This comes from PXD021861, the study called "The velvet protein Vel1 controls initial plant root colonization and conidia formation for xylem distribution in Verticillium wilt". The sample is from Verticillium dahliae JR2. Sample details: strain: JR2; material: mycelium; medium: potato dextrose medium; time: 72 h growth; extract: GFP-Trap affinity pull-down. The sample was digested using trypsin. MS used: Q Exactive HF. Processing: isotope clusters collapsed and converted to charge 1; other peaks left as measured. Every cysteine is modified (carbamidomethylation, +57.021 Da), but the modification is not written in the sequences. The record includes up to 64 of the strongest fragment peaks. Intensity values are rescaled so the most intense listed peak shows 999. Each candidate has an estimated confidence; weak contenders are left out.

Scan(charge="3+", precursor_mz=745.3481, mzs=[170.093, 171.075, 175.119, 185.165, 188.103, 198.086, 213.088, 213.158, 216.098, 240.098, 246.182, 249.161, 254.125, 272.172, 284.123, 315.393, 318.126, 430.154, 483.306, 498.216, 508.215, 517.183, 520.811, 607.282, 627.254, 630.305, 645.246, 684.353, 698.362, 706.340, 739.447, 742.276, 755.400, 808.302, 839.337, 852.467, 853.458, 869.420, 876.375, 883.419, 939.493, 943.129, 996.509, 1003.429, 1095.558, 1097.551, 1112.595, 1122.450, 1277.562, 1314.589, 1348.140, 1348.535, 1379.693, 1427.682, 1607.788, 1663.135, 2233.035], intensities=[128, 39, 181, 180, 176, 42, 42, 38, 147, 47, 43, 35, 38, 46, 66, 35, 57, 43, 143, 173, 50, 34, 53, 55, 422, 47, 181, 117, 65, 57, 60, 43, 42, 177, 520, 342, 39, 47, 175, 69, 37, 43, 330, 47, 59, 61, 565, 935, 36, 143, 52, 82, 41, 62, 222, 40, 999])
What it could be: {"VLNRPGGFRDPGEPDEYCR": 0.90}
Elemental formula: C95H144N30O31S; Monoisotopic mass: 2233.0334 Da; Mass error: -4.9 ppm; Matched intensity: 48%; Bonds covered: 8 of 18; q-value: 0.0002; Protein's organism: Verticillium dahliae; Precursor neutral mass: 2233.022 Da; Order not shown by the fragments: V1-L2, N3-R4, P5-D10, P11-E13, Y17-C18
Ion assignments: y1 175.119; a2 185.165; int(DP) 213.088; b2 213.158; int(PGE) 284.123; y2-NH3 318.126; b4 483.306; y3 498.216; y4 627.254; b13^2 698.362; y5 742.276; y6 839.337; y15^2 876.375; b10-NH3 1095.558; b10 1112.595; y9 1122.450; b15 1607.788